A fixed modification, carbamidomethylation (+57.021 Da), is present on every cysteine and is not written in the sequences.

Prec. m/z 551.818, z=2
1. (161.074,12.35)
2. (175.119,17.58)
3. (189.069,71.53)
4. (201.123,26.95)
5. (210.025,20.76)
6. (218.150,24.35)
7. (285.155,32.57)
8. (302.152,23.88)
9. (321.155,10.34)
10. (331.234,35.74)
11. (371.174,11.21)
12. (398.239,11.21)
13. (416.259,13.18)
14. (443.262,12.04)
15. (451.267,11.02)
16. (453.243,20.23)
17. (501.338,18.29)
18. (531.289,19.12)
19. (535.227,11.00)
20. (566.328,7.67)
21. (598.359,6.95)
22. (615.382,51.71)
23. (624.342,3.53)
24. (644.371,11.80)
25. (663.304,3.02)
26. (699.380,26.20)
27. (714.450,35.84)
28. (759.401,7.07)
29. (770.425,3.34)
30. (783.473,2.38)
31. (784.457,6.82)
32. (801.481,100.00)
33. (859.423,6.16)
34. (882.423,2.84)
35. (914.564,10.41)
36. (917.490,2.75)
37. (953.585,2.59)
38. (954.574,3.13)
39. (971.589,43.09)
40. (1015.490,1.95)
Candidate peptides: {"MGLSVNGLLAK": "very strong"}
Formula: C48H87N13O14S | Monoisotopic mass: 1101.6216 Da | Explained intensity: 71% | Bonds covered: 8 of 10 | From protein: Complement C3 (LOC106569365, A0A1S3LZ12) | Residues the ladder does not order: G7-L8, A10-K11
Fragment ions: 161.074: a(2)+; 189.069: b(2)+; 201.123: y(2)-NH3+; 218.150: y(2)+; 285.155: internal NGL; 302.152: b(3)+; 331.234: y(3)+; 371.174: b(4)-H2O+; 398.239: internal NGLL; 501.338: y(5)+; 598.359: y(6)-NH3+; 615.382: y(6)+; 714.450: y(7)+; 783.473: y(8)-H2O+; 784.457: y(8)-NH3+; 801.481: y(8)+; 914.564: y(9)+; 953.585: y(10)-H2O+; 971.589: y(10)+

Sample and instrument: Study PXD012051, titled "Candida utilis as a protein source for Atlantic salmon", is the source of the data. Species: Salmo salar. Sample details: material: blood plasma. The sample was digested using trypsin. For these measurements the instrument was Q Exactive.